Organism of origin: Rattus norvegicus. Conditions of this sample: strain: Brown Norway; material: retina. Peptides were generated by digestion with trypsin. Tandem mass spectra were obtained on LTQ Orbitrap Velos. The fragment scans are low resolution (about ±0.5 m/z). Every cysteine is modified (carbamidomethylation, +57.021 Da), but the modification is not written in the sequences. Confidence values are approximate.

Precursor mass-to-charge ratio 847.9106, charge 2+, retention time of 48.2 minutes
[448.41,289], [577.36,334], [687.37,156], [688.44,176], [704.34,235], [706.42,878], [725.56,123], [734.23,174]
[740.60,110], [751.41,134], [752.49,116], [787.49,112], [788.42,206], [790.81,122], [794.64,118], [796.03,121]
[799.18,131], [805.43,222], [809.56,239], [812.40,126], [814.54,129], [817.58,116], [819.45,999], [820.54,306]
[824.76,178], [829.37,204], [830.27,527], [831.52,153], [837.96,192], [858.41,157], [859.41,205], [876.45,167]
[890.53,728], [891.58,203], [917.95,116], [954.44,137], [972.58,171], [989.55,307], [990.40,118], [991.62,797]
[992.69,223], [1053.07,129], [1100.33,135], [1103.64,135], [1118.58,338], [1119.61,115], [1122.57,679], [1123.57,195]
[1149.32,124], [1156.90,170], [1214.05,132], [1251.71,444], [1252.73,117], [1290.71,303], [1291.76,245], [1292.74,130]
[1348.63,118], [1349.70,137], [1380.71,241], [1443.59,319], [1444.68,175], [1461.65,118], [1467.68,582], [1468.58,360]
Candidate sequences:
#1 NLSEEMTALEETISK, high
Mods: none; Chemical formula: C70H119N17O29S; Theoretical neutral mass: 1693.8080 Da; Precursor error: -0.8 ppm; Share of listed intensity explained: 65%; Bond coverage: 12 of 14; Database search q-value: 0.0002; Residues the ladder does not order: N1-L2, S14-K15
Labelled peaks: y7 at 819.45, y6 at 706.42, y9 at 991.62, y8 at 890.53, y10 at 1122.57, y13 at 1467.68, y11 at 1251.71, y13 isotope at 1468.58, b10 at 1118.58, y5 at 577.36, b9 at 989.55, y7 isotope at 820.54, y4 at 448.41, y12 at 1380.71, b6 at 704.34, y9 isotope at 992.69, b7 at 805.43, b7-NH3 at 788.42, b8-NH3 at 859.41, y8 isotope at 891.58, y10 isotope at 1123.57, y6-H2O at 688.44, b9-NH3 at 972.58, b8 at 876.45, b8-H2O at 858.41, b6-NH3 at 687.37, b9 isotope at 990.40, b13 at 1461.65, b12 at 1348.63, y11 isotope at 1252.73, b10 isotope at 1119.61